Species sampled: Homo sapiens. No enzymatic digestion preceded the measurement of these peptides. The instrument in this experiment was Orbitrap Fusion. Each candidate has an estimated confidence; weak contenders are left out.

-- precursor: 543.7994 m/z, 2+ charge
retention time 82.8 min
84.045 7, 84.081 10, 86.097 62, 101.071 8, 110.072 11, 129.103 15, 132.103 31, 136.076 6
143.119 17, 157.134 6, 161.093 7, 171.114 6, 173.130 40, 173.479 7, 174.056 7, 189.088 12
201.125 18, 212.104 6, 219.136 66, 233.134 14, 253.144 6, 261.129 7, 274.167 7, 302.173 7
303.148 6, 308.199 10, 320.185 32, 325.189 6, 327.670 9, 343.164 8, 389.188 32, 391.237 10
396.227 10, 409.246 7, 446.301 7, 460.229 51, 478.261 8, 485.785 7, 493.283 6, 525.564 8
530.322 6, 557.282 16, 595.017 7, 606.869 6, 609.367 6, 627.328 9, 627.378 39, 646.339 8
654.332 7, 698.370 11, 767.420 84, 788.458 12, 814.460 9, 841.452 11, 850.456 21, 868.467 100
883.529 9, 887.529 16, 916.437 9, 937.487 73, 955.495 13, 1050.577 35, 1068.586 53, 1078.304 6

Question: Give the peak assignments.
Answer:
  132.103 y1+
  219.136 y2+
  320.185 y3+
  530.322 y5+
  627.378 y6+
  261.129 b2+
  389.188 b3+
  460.229 b4+
  557.282 b5+
  654.332 b6+
  767.420 b7+
  868.467 b8+
  955.495 b9+
  201.125 y2-H2O+
  302.173 y3-H2O+
  609.367 y6-H2O+
  325.189 b3-CH4SO+
  396.227 b4-CH4SO+
  493.283 b5-CH4SO+
  850.456 b8-H2O+
  937.487 b9-H2O+
  233.134 a2+
  161.093 internal-TS-CO
  189.088 internal-TS
  308.199 internal-PPL
  409.246 internal-PPLT
  84.045 imm(Q-NH3)
  86.097 imm(L/I)
  101.071 imm(Q)

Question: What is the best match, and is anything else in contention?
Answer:
- M[Oxidation]LQAPPLTSL (prob. 99%)

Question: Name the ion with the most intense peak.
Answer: The peak at m/z 868.467 comes from b8+, that is, the first 8 residues (MLQAPPLT), charge 1+.

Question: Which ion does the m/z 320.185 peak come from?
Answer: The ion at m/z 320.185 is y3+, corresponding to the last 3 residues (TSL), charge 1+.

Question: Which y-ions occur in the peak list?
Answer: y1, y2, y3, y5 and y6.

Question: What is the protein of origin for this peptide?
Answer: Cytoplasmic dynein 2 intermediate chain 2 (DYNC2I2, Q96EX3), residues 422 to 431.